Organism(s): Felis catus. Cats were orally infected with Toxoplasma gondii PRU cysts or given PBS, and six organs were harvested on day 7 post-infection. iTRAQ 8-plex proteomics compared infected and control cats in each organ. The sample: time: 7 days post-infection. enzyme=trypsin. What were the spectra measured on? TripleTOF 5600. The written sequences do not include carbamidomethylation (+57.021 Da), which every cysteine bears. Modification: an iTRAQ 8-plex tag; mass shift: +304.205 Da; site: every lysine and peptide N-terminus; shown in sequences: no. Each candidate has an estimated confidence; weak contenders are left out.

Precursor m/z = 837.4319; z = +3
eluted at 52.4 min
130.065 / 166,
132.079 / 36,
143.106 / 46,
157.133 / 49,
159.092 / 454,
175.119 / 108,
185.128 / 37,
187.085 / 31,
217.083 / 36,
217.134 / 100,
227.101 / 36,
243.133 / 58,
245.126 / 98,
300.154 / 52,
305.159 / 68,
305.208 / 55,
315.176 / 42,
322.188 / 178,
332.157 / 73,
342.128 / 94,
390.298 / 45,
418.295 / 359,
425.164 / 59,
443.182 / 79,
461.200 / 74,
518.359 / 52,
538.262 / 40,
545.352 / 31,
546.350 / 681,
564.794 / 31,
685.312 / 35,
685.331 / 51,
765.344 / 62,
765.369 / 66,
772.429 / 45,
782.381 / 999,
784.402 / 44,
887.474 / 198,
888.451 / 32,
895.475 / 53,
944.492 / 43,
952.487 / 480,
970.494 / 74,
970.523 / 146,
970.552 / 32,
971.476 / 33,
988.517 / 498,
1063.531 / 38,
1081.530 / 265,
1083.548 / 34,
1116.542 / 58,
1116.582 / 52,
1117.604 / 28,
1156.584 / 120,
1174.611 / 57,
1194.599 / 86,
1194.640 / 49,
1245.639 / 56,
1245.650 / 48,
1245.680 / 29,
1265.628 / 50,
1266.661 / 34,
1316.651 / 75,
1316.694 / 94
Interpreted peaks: {"y1 +R": 175.119, "y2 +F": 322.188, "y4 +SE": 538.262, "y5 +F": 685.331, "y6 +P": 782.381, "y7 +I": 895.475, "y8 +G": 952.487, "y9 +E": 1081.530, "y10 +L": 1194.599, "b1 +I": 418.295, "b2 +Q": 546.350, "b5 +PED": 887.474, "b6 +T": 988.517, "b7 +W": 1174.611, "b8 +A": 1245.639, "b9 +A": 1316.694, "y2-NH3": 305.159, "y6-NH3": 765.369, "y9-H2O": 1063.531, "b6-H2O": 970.523, "b7-H2O": 1156.584, "a1": 390.298, "a2": 518.359, "internal-AL-CO": 157.133, "internal-AL": 185.128, "internal-DT": 217.083, "internal-PF-CO": 217.134, "internal-PE": 227.101, "internal-LE": 243.133, "internal-PF": 245.126, "internal-LEG": 300.154, "internal-PFS": 332.157, "internal-PED": 342.128, "internal-PFSE": 461.200, "immonium W": 159.092}
Peptide call: IQPEDTWAALEGIPFSEFR
How sure: 0.99
Mods: only the fixed ones; Molecular formula: C109[13C]7H172N27[15N]O34; Explained intensity: 80%; Backbone bonds with an ion: 15 of 18; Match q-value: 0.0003; Protein match: Ring finger protein 213 (RNF213, A0ABI7Z923); Residues: 788-806; Measured neutral mass: 2509.274 Da